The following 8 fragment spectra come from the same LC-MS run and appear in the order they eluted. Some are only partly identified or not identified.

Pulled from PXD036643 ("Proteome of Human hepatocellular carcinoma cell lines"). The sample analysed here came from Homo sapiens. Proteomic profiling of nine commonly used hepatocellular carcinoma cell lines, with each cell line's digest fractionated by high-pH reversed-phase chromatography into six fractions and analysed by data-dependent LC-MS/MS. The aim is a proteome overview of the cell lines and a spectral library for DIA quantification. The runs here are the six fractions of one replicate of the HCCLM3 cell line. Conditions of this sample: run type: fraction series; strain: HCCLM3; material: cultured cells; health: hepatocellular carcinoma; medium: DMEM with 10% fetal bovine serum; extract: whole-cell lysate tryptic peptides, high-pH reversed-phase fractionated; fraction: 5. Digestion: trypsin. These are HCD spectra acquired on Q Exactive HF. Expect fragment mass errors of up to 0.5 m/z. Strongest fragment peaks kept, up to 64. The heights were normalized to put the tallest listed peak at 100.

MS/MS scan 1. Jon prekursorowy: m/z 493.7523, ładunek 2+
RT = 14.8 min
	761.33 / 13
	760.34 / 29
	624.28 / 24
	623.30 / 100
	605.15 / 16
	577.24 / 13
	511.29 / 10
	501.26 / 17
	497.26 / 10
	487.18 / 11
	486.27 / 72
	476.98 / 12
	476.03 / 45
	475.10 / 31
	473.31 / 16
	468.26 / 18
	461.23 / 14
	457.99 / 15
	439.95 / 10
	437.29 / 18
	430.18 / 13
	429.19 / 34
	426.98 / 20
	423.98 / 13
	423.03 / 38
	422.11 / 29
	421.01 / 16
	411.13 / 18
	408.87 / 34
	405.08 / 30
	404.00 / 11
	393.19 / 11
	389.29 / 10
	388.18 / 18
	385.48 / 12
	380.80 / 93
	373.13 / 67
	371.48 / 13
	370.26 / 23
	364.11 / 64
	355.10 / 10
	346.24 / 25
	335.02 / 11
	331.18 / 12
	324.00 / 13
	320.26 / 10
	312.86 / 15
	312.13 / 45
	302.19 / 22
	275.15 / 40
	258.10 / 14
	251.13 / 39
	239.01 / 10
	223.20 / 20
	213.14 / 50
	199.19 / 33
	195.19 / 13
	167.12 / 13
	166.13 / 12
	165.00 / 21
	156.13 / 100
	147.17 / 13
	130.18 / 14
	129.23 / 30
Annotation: 156.13 -> y1 +H, 213.14 -> y2 +G, 373.13 -> y3 +C[Carbamidomethyl], 486.27 -> y4 +L, 623.30 -> y5 +H, 312.13 -> y5++, 760.34 -> y6 +H, 380.80 -> y6++, 437.29 -> y7++ +L, 364.11 -> b3 +LLH, 501.26 -> b4 +H, 251.13 -> b4++, 355.10 -> y3-H2O, 346.24 -> b3-H2O, 199.19 -> a2, 487.18 -> y4 13C, 624.28 -> y5 13C, 761.33 -> y6 13C
Match: LLHHLC[Carbamidomethyl]GH
Est. probability: 99%
Other contenders: none
Share of listed intensity explained: 49%
Protein match: Fanconi anemia group D2 protein (FANCD2, Q9BXW9)
Measured neutral mass: 985.490 Da
Order taken from the database: none

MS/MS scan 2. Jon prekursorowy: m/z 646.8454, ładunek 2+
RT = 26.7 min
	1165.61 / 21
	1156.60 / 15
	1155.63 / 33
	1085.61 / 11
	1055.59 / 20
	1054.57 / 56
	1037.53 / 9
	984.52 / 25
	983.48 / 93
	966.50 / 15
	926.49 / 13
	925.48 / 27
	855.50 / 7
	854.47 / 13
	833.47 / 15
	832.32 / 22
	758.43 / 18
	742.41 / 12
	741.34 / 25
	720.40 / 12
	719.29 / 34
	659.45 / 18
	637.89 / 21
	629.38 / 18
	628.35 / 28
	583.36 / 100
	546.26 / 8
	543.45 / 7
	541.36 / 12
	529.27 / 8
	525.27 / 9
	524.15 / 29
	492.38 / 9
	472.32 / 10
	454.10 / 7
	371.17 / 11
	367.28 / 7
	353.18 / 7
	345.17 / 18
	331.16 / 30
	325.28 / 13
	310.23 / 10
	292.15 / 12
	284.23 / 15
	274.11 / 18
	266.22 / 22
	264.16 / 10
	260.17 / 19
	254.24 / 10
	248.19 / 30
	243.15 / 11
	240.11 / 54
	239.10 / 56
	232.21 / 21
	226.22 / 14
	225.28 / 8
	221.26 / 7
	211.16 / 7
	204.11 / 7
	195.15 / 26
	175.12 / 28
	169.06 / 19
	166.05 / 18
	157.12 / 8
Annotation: 175.12 -> y1 +R, 546.26 -> y4 +FSH, 659.45 -> y5 +L, 758.43 -> y6 +V, 983.48 -> y8 +PQ, 492.38 -> y8++, 1054.57 -> y9 +A, 1155.63 -> y10 +T, 239.10 -> b2 +HT, 310.23 -> b3 +A, 157.12 -> y1-H2O, 529.27 -> y4-NH3, 966.50 -> y8-NH3, 1037.53 -> y9-NH3, 221.26 -> b2-H2O, 292.15 -> b3-H2O, 211.16 -> a2, 637.89 -> prec-H2O++, 984.52 -> y8 13C, 1055.59 -> y9 13C, 1156.60 -> y10 13C
Match: HTAPQVLFSHR
Est. probability: 99%
Other contenders: none
Share of listed intensity explained: 37%
Protein match: Actin-related protein 2/3 complex subunit 2 (ARPC2, O15144)
Measured neutral mass: 1291.676 Da
Order taken from the database: P4-Q5, F8-H10

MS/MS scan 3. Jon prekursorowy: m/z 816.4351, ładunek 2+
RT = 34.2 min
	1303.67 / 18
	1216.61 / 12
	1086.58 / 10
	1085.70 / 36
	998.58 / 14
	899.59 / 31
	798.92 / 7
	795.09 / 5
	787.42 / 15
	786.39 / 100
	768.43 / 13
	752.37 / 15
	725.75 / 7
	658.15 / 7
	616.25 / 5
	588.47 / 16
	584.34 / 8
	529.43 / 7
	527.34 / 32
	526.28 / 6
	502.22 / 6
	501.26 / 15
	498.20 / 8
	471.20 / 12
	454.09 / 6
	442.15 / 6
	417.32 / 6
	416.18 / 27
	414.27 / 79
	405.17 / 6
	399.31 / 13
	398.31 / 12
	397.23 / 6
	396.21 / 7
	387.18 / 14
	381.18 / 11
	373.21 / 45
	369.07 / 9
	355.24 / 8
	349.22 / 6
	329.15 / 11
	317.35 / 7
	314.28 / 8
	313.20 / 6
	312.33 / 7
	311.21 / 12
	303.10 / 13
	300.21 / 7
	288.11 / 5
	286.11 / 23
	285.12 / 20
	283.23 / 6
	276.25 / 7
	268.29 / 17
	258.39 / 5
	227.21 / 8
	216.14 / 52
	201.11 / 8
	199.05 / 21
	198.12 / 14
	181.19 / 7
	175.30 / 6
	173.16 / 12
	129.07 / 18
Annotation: 276.25 -> y2 +EK, 373.21 -> y3 +P, 501.26 -> y4 +K, 588.47 -> y5 +S, 786.39 -> y7 +PT, 899.59 -> y8 +L, 998.58 -> y9 +V, 1085.70 -> y10 +S, 1216.61 -> y11 +M, 1303.67 -> y12 +S, 201.11 -> b2 +LS, 329.15 -> b3 +Q, 416.18 -> b4 +S, 129.07 -> y1-H2O, 355.24 -> y3-H2O, 768.43 -> y7-H2O, 311.21 -> b3-H2O, 398.31 -> b4-H2O, 399.31 -> b4-NH3, 616.25 -> b6-H2O, 173.16 -> a2, 417.32 -> b4 13C, 502.22 -> y4 13C, 787.42 -> y7 13C, 1086.58 -> y10 13C
Match: LSQSMSVLPTSKPEK
Est. probability: 99%
Other contenders: none
Share of listed intensity explained: 49%
Protein match: Rab11 family-interacting protein 1 (RAB11FIP1, Q6WKZ4)
Measured neutral mass: 1630.856 Da
Order taken from the database: L1-S2, P9-T10, E14-K15

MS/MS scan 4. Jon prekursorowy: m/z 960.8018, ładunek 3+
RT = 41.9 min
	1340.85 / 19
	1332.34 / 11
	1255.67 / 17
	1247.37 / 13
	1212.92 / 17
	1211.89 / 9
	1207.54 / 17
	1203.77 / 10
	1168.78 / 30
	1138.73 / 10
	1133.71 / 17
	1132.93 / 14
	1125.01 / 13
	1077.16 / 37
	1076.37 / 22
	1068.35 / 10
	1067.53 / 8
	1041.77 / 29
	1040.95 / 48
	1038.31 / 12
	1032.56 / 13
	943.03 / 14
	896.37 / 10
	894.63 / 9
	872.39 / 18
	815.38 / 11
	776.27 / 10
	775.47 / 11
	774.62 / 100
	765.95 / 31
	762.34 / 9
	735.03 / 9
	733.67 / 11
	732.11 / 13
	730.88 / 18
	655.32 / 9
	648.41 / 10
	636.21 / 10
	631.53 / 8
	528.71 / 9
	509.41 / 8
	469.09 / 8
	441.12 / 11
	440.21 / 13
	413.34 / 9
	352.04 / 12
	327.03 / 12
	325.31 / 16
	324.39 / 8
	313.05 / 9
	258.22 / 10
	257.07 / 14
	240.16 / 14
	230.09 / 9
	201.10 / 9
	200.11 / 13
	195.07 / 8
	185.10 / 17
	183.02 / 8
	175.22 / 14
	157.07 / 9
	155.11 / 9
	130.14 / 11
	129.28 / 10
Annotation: 175.22 -> y1 +R, 872.39 -> y8, 1207.54 -> y11 +PTH, 730.88 -> y13++ +PR, 774.62 -> y14++ +S, 1040.95 -> y19++, 1076.37 -> y20++ +A, 1132.93 -> y21++ +I, 1168.78 -> y22++ +A, 1255.67 -> y24++ +SS, 1340.85 -> y26++ +GL, 200.11 -> b2 +QA, 257.07 -> b3 +G, 896.37 -> b10, 157.07 -> y1-H2O, 183.02 -> b2-NH3, 240.16 -> b3-NH3, 440.21 -> b5-NH3
Match: QAGLSSAIAPFSSDSPRPTHPSPQSSNR selected as M+1
Est. probability: 95%
Other contenders: none
Share of listed intensity explained: 42%
Protein match: Calmodulin-regulated spectrin-associated protein 2 (CAMSAP2, Q08AD1)
Measured neutral mass: 2879.384 Da (M+1 peak)
Order taken from the database: Q1-A2, F11-D14, P16-R17, P18-H20, P21-N27

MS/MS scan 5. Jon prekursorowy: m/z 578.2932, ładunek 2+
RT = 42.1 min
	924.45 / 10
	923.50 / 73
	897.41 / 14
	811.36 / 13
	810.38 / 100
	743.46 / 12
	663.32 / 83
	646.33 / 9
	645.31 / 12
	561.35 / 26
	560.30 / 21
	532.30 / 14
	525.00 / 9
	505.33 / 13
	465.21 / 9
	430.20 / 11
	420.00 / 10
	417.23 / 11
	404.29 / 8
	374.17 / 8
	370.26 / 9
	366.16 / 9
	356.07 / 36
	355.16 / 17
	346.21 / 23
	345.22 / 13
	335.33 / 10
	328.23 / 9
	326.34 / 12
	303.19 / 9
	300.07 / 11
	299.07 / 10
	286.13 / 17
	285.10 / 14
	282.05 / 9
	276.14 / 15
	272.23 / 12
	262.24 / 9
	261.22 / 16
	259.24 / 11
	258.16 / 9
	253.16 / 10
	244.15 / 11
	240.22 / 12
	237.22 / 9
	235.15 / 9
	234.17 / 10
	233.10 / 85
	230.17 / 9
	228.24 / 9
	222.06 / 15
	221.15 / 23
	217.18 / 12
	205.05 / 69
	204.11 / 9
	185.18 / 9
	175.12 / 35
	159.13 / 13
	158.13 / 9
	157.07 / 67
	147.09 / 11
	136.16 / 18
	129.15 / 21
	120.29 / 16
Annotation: 175.12 -> y1 +R, 276.14 -> y2 +T, 404.29 -> y3 +Q, 505.33 -> y4 +T, 663.32 -> y6 +SA, 810.38 -> y7 +F, 923.50 -> y8 +L, 233.10 -> b2 +TM, 346.21 -> b3 +L, 157.07 -> y1-H2O, 258.16 -> y2-H2O, 645.31 -> y6-H2O, 328.23 -> b3-H2O, 205.05 -> a2, 465.21 -> a4, 811.36 -> y7 13C, 924.45 -> y8 13C
Match: TMLFSATQTR
Est. probability: 99%
Other contenders: none
Share of listed intensity explained: 51%
Protein match: ATP-dependent RNA helicase DDX18 (DDX18, Q9NVP1)
Measured neutral mass: 1154.572 Da
Order taken from the database: T1-M2, S5-A6

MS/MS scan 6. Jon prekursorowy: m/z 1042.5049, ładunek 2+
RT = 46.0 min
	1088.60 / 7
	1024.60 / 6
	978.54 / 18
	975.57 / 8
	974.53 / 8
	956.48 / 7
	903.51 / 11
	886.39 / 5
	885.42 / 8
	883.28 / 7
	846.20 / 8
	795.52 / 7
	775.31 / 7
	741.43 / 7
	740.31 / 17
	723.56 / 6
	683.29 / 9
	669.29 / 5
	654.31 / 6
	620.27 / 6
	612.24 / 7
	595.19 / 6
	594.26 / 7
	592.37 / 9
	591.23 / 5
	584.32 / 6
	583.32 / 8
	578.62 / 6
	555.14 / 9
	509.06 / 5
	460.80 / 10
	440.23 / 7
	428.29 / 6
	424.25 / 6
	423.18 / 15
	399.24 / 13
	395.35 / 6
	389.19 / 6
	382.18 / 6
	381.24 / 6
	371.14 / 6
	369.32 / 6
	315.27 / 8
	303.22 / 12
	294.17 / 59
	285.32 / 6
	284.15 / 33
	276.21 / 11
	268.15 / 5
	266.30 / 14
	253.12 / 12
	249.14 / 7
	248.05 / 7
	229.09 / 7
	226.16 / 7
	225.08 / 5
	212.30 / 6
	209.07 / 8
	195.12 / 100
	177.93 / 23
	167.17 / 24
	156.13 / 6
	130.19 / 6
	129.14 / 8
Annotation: 284.15 -> y2 +HK, 399.24 -> y3 +D, 683.29 -> y6 +GNI, 740.31 -> y7 +G, 903.51 -> y8 +Y, 974.53 -> y9 +A, 195.12 -> b2 +GH, 294.17 -> b3 +V, 423.18 -> b4 +E, 583.32 -> b5 +C[Carbamidomethyl], 883.28 -> b8 +VNS, 129.14 -> y1-H2O, 381.24 -> y3-H2O, 885.42 -> y8-H2O, 956.48 -> y9-H2O, 276.21 -> b3-H2O, 978.54 -> b9-H2O, 167.17 -> a2, 395.35 -> a4, 654.31 -> a6, 266.30 -> a3 or y2-H2O, 424.25 -> b4 13C, 741.43 -> y7 13C
Match: GHVEC[Carbamidomethyl]VNSLIAYGGNIDHK selected as M+1
Est. probability: 99%
Other contenders: none
Share of listed intensity explained: 57%
Protein match: Ankyrin repeat and SOCS box protein 9 (ASB9, Q96DX5)
Measured neutral mass: 2082.995 Da (M+1 peak)
Order taken from the database: G1-H2, V6-S8, G14-I16, H18-K19

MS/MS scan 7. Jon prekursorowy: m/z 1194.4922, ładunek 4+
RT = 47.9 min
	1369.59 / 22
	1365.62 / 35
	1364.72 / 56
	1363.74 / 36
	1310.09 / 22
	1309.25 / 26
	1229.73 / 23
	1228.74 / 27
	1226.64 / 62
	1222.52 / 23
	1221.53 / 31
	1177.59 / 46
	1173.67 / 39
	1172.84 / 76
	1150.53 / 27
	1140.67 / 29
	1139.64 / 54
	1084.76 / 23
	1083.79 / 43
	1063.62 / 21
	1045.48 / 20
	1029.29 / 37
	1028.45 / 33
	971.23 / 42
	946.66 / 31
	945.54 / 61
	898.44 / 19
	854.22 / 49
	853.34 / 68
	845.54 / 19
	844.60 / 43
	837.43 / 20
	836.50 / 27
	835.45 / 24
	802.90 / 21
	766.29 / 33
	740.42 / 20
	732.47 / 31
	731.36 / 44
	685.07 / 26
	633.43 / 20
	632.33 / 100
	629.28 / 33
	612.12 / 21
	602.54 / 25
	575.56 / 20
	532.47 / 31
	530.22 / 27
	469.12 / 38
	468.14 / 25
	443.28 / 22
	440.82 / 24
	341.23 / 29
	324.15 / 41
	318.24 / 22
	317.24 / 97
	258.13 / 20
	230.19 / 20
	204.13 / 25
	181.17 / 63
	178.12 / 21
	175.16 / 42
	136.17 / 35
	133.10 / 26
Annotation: 175.16 -> y1 +R, 317.24 -> y3 +AA, 632.33 -> y6 +SLD, 731.36 -> y7 +V, 844.60 -> y8 +I, 945.54 -> y9 +T, 1139.64 -> y11 +GH, 1226.64 -> y12 +S, 1363.74 -> y13 +H, 1172.84 -> y20++, 1309.25 -> y22++ +C[Carbamidomethyl]I, 1029.29 -> y26+++, 324.15 -> b2 +YC[Carbamidomethyl], 629.28 -> b5 +PAH, 766.29 -> b6 +H, 853.34 -> b7 +S, 1063.62 -> b9 +PL, 532.47 -> b9++, 1150.53 -> b10 +S, 1221.53 -> b11 +A, 685.07 -> b12++ +F, 835.45 -> b7-H2O, 1045.48 -> b9-H2O, 136.17 -> immonium Y, 633.43 -> y6 13C, 845.54 -> y8 13C, 946.66 -> y9 13C, 1140.67 -> y11 13C, 1222.52 -> b11 13C
Match: YC[Carbamidomethyl]PAHHSPLSAFC[Carbamidomethyl]C[Carbamidomethyl]PDQQC[Carbamidomethyl]IC[Carbamidomethyl]QDC[Carbamidomethyl]C[Carbamidomethyl]QEHSGHTIVSLDAAR selected as M+2
Est. probability: 30%
Other contenders: YC[Carbamidomethyl]PAHHSPLSAFC[Carbamidomethyl]C[Carbamidomethyl]PDQQC[Carbamidomethyl]IC[Carbamidomethyl]Q[Deamidated]DC[Carbamidomethyl]C[Carbamidomethyl]QEHSGHTIVSLDAAR selected as M+1 (confidence 25%); YC[Carbamidomethyl]PAHHSPLSAFC[Carbamidomethyl]C[Carbamidomethyl]PDQQ[Deamidated]C[Carbamidomethyl]IC[Carbamidomethyl]QDC[Carbamidomethyl]C[Carbamidomethyl]QEHSGHTIVSLDAAR selected as M+1 (confidence 15%); YC[Carbamidomethyl]PAHHSPLSAFC[Carbamidomethyl]C[Carbamidomethyl]PDQ[Deamidated]QC[Carbamidomethyl]IC[Carbamidomethyl]QDC[Carbamidomethyl]C[Carbamidomethyl]QEHSGHTIVSLDAAR selected as M+1 (confidence 15%)
Deamidation and a 13C precursor both add about 1 Da.
Protein match: Tripartite motif-containing protein 16 (TRIM16, O95361)
Measured neutral mass: 4773.940 Da (M+2 peak)

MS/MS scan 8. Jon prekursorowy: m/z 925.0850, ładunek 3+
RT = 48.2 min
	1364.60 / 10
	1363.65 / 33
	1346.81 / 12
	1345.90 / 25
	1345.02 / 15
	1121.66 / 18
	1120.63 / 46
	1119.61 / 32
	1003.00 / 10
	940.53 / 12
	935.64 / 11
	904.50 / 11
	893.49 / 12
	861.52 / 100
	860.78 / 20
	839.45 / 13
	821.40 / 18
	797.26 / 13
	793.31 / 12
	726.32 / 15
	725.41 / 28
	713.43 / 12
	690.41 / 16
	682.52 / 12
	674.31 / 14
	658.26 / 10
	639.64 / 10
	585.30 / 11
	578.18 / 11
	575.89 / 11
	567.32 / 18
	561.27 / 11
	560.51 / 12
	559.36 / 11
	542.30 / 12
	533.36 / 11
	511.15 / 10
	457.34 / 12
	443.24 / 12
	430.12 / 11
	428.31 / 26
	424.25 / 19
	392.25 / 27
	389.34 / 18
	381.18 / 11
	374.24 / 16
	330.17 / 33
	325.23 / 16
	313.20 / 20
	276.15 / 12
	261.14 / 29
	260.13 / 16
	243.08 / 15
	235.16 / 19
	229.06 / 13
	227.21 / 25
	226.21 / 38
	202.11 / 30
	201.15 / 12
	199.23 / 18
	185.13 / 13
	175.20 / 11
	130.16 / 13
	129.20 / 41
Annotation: 261.14 -> y3 +GGK, 392.25 -> y4 +M, 578.18 -> y6 +GE, 725.41 -> y7 +F, 940.53 -> y9 +SQ, 585.30 -> y11++ +TQ, 1363.65 -> y13 +PP, 682.52 -> y13++, 202.11 -> b2 +SN, 330.17 -> b3 +Q, 443.24 -> b4 +L, 575.89 -> b11++, 129.20 -> y1-H2O, 374.24 -> y4-H2O, 185.13 -> b2-NH3, 726.32 -> y7 13C, 1364.60 -> y13 13C
Match: SNQLFN[Deamidated]GHGGHIM[Oxidation]PPTQSQFGEMGGK
Est. probability: 90%
Other contenders: none
Share of listed intensity explained: 29%
Protein match: Eukaryotic translation initiation factor 4 gamma 2 (EIF4G2, P78344)
Measured neutral mass: 2772.233 Da
Order taken from the database: S1-N2, F5-H11, I12-M13, T16-Q17, S18-Q19, G21-E22, G24-K26